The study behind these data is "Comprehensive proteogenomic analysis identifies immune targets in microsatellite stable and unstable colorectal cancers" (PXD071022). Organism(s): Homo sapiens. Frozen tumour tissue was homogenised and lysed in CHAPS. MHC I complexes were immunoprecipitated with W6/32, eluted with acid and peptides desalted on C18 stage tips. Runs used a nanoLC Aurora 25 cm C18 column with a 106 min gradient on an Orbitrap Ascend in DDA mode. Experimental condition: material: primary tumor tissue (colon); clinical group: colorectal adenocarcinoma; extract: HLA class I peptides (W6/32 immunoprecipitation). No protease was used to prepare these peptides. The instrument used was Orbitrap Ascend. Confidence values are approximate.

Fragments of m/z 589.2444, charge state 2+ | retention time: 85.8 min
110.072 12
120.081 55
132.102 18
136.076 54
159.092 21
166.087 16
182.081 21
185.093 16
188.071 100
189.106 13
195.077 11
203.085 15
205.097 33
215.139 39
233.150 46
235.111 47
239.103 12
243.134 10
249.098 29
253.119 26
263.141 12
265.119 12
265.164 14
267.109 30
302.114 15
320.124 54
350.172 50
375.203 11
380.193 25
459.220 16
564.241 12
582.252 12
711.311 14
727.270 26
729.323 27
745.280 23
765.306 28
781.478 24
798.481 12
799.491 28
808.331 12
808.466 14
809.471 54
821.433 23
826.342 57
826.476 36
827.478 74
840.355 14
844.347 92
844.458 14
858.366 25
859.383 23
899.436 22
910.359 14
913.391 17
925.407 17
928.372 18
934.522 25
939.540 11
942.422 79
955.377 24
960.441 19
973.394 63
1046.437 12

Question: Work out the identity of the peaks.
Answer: 205.097 = y1+ +W; 320.124 = y2+ +D; 267.109 = b2+ +EH; 380.193 = b3+ +I; 582.252 = b5+ +DS; 729.323 = b6+ +F; 858.366 = b7+ +E; 973.394 = b8+ +D; 302.114 = y2-H2O+; 249.098 = b2-H2O+; 564.241 = b5-H2O+; 711.311 = b6-H2O+; 840.355 = b7-H2O+; 955.377 = b8-H2O+; 110.072 = H immonium; 120.081 = F immonium; 159.092 = W immonium

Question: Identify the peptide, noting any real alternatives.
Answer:
1) EHIDSFEDW, probability 99%

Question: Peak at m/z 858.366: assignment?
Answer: The peak at m/z 858.366 belongs to b7+, i.e. the first 7 residues (EHIDSFE), charge 1+.

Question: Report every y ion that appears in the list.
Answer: y1 and y2.